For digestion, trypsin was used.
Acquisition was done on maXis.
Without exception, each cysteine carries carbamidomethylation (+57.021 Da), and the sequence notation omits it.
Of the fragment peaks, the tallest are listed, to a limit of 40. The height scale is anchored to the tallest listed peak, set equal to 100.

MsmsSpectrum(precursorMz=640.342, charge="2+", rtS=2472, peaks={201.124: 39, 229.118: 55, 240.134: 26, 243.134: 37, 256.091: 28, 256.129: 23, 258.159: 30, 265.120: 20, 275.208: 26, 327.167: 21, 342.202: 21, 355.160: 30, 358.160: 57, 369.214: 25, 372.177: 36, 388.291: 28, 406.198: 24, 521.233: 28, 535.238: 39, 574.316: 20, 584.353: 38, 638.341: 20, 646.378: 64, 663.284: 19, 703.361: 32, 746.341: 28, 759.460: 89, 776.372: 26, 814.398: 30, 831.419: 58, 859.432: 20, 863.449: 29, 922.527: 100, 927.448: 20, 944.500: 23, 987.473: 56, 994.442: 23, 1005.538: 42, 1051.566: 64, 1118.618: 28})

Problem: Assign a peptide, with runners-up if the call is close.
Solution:
#1 DLEYIEELKK (confidence 99%)

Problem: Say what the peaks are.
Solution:
m/z 922.527: y7
m/z 759.460: y6
m/z 646.378: y5
m/z 1051.566: y8
m/z 358.160: b3
m/z 987.473: b8-H2O
m/z 229.118: b2
m/z 535.238: internal EYIE
m/z 201.124: a2
m/z 243.134: internal LE
m/z 372.177: internal IEE
m/z 388.291: y3
m/z 275.208: y2
m/z 406.198: internal LEY
m/z 574.316: y9-NH3²⁺